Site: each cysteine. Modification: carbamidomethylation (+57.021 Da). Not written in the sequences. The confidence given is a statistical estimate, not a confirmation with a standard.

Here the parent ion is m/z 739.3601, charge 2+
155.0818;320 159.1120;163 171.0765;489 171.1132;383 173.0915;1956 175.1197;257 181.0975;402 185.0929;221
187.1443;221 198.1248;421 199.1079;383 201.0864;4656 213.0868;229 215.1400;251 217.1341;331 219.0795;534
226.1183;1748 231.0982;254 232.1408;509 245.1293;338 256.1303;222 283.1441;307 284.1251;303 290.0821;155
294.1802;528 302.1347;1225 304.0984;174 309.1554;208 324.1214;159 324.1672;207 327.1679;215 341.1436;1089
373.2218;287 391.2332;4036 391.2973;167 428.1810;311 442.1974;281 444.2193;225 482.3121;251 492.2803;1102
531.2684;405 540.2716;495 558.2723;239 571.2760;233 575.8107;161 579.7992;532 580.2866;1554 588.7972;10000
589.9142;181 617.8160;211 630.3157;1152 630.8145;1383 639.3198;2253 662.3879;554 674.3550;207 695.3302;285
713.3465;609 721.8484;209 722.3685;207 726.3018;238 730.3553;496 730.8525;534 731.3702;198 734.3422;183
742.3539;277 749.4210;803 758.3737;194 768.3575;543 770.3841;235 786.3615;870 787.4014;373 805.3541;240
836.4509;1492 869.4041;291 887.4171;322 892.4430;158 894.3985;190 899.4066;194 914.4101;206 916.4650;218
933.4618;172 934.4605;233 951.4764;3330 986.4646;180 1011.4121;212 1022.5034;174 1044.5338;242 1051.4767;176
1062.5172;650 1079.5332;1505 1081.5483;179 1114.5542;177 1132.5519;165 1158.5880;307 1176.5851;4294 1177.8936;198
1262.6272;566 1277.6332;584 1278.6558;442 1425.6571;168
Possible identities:
- AETPQDSSGLTPFK (very strong)
Modified residues: none; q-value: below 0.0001; Protein match: WASH complex subunit 2 (Washc2, Q91Y25); Location: 908-921; Observed mass: 1476.706 Da; Order taken from the database: A1-E2, G9-L10, F13-K14
Matched peaks: 171.1132 -> internal GL, 173.0915 -> a2, 181.0975 -> internal TP-H2O, 187.1443 -> internal LT-CO, 198.1248 -> internal PQ-CO, 199.1079 -> internal TP, 201.0864 -> b2, 213.0868 -> internal ET-H2O, 215.1400 -> internal LT, 217.1341 -> internal PF-CO, 226.1183 -> internal PQ, 231.0982 -> internal ET, 245.1293 -> internal PF, 284.1251 -> b3-H2O, 294.1802 -> y2, 302.1347 -> b3, 309.1554 -> internal TPQ-H2O, 327.1679 -> internal TPQ, 341.1436 -> internal PQD, 373.2218 -> y3-H2O, 391.2332 -> y3, 492.2803 -> y4, 531.2684 -> y10-H2O²⁺, 540.2716 -> y10²⁺, 580.2866 -> y11-NH3²⁺, 588.7972 -> y11²⁺, 630.3157 -> y12-H2O²⁺, 630.8145 -> y12-H2O²⁺ isotope, 639.3198 -> y12²⁺, 662.3879 -> y6, 695.3302 -> y13-NH3²⁺, 730.3553 -> precursor-H2O²⁺, 730.8525 -> precursor-NH3²⁺, 749.4210 -> y7, 836.4509 -> y8, 933.4618 -> y9-H2O, 951.4764 -> y9, 1062.5172 -> y10-NH3, 1079.5332 -> y10, 1176.5851 -> y11, 1277.6332 -> y12

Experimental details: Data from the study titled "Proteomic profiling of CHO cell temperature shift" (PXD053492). Sampled organism(s): Cricetulus griseus. The sample: strain: CHO-K1 (monoclonal antibody producing); material: cells; medium: SFM-II; treatment: 37 °C (no shift). Protein cleavage by trypsin. Mass spectrometer: Orbitrap Eclipse. Fragmentation method: HCD.